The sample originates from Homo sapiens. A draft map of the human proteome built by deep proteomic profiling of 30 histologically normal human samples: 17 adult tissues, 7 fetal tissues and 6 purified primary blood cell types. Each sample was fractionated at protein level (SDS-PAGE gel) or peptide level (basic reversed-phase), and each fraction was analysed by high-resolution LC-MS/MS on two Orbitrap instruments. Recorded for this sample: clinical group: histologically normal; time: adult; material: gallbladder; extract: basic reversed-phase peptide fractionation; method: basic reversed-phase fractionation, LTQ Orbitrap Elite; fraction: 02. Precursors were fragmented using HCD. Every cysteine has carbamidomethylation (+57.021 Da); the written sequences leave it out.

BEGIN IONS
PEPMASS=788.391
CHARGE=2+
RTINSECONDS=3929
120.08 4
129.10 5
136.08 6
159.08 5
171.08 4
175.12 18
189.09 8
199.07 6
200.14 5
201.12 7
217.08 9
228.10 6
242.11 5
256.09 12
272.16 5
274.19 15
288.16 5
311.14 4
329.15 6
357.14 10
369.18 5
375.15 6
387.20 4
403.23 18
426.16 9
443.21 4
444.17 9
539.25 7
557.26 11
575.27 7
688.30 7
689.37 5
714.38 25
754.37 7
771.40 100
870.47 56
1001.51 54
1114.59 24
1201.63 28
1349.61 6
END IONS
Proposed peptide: DTGTSLMVGPVDEVR (secure)
Modified residues: none
Elemental formula: C65H110N18O25S
Intensity explained: 84%
Source protein: Cathepsin D (CTSD, P07339)
Observed mass: 1574.767 Da
What each peak is: 159.08 internal TG | 175.12 y1 | 189.09 a2 | 199.07 b2-H2O | 201.12 internal SL | 217.08 b2 | 256.09 b3-H2O | 274.19 y2 | 357.14 b4-H2O | 369.18 internal GPVD | 375.15 b4 | 403.23 y3 | 443.21 internal VDEV | 444.17 b5-H2O | 557.26 b6-H2O | 575.27 b6 | 688.30 b7-H2O | 714.38 y6 | 754.37 y7-NH3 | 771.40 y7 | 870.47 y8 | 1001.51 y9 | 1114.59 y10 | 1201.63 y11